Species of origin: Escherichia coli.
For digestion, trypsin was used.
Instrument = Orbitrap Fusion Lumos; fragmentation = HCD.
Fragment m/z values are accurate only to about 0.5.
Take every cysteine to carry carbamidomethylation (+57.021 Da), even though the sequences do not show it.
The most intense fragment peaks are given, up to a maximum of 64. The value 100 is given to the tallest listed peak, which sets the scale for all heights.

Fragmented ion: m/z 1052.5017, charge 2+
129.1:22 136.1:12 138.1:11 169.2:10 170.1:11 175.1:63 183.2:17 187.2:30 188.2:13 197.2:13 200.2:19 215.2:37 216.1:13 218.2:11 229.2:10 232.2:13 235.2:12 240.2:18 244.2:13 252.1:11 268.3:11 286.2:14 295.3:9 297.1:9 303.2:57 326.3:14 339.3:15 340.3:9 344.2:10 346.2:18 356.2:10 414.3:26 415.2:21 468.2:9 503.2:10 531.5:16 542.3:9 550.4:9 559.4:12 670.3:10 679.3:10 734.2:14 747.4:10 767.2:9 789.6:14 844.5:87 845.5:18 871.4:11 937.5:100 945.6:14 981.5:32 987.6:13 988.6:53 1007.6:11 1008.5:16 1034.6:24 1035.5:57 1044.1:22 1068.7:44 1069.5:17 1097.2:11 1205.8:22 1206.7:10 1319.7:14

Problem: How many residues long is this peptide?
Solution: 17 residues in total.

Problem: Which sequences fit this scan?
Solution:
#1 TLMYEFNHSHPSEVEKR: 0.99

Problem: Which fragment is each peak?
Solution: 175.1 y1, 303.2 y2, 531.5 y4, 747.4 y6, 844.5 y7, 981.5 y8, 1068.7 y9, 1205.8 y10, 1319.7 y11, 734.2 y12(2+), 945.6 y15(2+), 215.2 b2, 346.2 b3, 286.2 y2-17, 414.3 y3-18, 197.2 b2-18, 187.2 a2, 871.4 a7, 136.1 Y immonium, 845.5 y7 M+1, 1069.5 y9 M+1, 1206.7 y10 M+1

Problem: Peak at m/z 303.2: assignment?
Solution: m/z 303.2 corresponds to y2, i.e. the last 2 residues (KR), charge 1+.

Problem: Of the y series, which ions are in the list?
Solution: y1, y2, y4, y6, y7, y8, y9, y10, y11, y12 and y15.

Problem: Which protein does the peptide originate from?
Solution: Galactoside O-acetyltransferase (lacA, P07464), residues 31 to 47.

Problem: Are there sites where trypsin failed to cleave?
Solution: The number of missed sites is 1: after K16.